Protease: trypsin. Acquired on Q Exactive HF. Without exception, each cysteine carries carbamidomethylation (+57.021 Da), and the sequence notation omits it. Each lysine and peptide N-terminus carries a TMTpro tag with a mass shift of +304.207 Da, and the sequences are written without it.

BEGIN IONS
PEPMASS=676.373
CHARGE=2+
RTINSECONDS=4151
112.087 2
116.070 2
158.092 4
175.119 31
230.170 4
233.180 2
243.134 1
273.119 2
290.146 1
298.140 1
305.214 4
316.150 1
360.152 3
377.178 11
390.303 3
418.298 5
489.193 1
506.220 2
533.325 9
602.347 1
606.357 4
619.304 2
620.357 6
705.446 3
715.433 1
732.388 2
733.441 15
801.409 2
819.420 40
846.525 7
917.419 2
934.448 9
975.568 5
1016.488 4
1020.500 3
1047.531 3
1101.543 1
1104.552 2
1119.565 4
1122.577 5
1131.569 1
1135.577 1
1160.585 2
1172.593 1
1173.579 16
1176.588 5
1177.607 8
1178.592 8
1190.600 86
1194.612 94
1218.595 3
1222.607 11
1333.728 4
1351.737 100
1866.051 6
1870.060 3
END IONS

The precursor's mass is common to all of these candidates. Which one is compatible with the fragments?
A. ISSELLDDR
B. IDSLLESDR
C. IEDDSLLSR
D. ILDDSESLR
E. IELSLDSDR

Option B, IDSLLESDR.

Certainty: 99%
Peak identities: imm. R-NH3 112.087 | y1-NH3 158.092 | y1 175.119 | y2-NH3 273.119 | y2 290.146 | internal-DSL-H2O 298.140 | whole tag 305.214 | internal-DSL 316.150 | y3-NH3 360.152 | y3 377.178 | a1 390.303 | b1 418.298 | y4-NH3 489.193 | y4 506.220 | b2 533.325 | b3-H2O 602.347 | y5 619.304 | b3 620.357 | a4 705.446 | b4-H2O 715.433 | y6 732.388 | b4 733.441 | y7-H2O 801.409 | y7 819.420 | b5 846.525 | y8-NH3 917.419 | y8 934.448 | b6 975.568 | precursor 1351.737